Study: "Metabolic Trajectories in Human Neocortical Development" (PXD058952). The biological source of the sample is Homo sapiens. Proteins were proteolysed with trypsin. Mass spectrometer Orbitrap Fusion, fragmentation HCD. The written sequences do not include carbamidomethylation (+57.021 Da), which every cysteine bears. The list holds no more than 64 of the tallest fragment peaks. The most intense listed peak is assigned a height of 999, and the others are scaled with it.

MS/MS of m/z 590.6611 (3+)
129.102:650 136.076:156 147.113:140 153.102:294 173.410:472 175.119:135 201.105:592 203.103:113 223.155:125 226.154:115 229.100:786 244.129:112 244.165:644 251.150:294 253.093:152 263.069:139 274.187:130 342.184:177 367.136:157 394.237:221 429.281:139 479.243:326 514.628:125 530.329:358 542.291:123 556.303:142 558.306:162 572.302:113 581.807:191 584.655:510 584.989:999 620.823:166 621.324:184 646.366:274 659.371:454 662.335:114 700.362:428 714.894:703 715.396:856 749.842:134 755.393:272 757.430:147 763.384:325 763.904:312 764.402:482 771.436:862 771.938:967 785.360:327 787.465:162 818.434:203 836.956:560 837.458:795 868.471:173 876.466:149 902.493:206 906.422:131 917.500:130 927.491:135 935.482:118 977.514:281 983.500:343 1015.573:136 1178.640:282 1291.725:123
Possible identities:
- PMIHIYLDKETGKPK | very strong
Formula: C81H132N20O22S; Theoretical neutral mass: 1768.9546 Da; Mass error: +3.9 ppm; Backbone bonds with an ion: 13 of 14; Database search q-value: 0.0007; Measured neutral mass: 1768.961 Da; Specificity: one end was not made by the enzyme; Residues whose order the peaks leave open: G12-K13
Peaks accounted for: 147.113 = y1, 244.165 = y2, 429.281 = y4, 530.329 = y5, 659.371 = y6, 787.465 = y7, 394.237 = y7^2+, 902.493 = y8, 1015.573 = y9, 1178.640 = y10, 1291.725 = y11, 646.366 = y11^2+, 714.894 = y12^2+, 771.436 = y13^2+, 514.628 = y13^3+, 836.956 = y14^2+, 558.306 = y14^3+, 229.100 = b2, 342.184 = b3, 479.243 = b4, 755.393 = b6, 868.471 = b7, 983.500 = b8, 556.303 = b9^2+, 620.823 = b10^2+, 763.904 = b13^2+, 129.102 = y1-H2O, 226.154 = y2-H2O, 662.335 = b11-H2O^2+, 201.105 = a2, 584.655 = precursor-H2O^3+, 584.989 = precursor-NH3^3+, 223.155 = internal-IH-CO, 244.129 = internal-DK, 251.150 = internal-IH, 136.076 = imm. Y, 621.324 = b10^2+ isotope, 715.396 = y12^2+ isotope, 764.402 = b13^2+ isotope, 771.938 = y13^2+ isotope, 837.458 = y14^2+ isotope